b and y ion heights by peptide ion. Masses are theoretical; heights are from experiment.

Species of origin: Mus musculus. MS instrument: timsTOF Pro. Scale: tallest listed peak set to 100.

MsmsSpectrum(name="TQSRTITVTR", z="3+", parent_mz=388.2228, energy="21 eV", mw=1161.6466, mzs=np.array([344.1928, 375.2350, 423.7614, 467.2774, 473.2467, 476.2827, 531.3067, 574.2944, 589.3668, 687.3784, 690.4145, 788.4261]), intensities=np.array([15, 30, 29, 100, 19, 38, 61, 16, 16, 25, 12, 21]), annotation=["b6^2", "y3", "y7^2", "y8^2", "b4", "y4", "y9^2", "b5", "y5", "b6", "y6", "b7"])

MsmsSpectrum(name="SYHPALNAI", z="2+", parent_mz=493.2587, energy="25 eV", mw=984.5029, mzs=np.array([388.1616, 556.2514, 598.3559, 669.3355, 735.4148, 783.3784, 854.4155]), intensities=np.array([35, 66, 23, 92, 10, 100, 60]), annotation=["b3", "b5", "y6", "b6", "y7", "b7", "b8"])

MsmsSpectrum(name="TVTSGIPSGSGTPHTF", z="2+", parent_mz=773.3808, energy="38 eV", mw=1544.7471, mzs=np.array([302.1711, 446.2245, 501.2456, 559.3086, 659.3148, 746.3468, 803.3682, 887.4469, 890.4003, 987.4531, 1100.5371]), intensities=np.array([32, 39, 6, 46, 47, 43, 22, 17, 45, 100, 16]), annotation=["b3", "b5", "y4", "b6", "y6", "y7", "y8", "b10", "y9", "y10", "y11"])

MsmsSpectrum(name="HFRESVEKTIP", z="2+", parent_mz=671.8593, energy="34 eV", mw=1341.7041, mzs=np.array([441.2357, 458.2973, 570.2783, 657.3104, 756.3787, 885.4213, 902.4829, 1013.5163]), intensities=np.array([69, 67, 36, 32, 61, 100, 58, 49]), annotation=["b3", "y4", "b4", "b5", "b6", "b7", "y8", "b8"])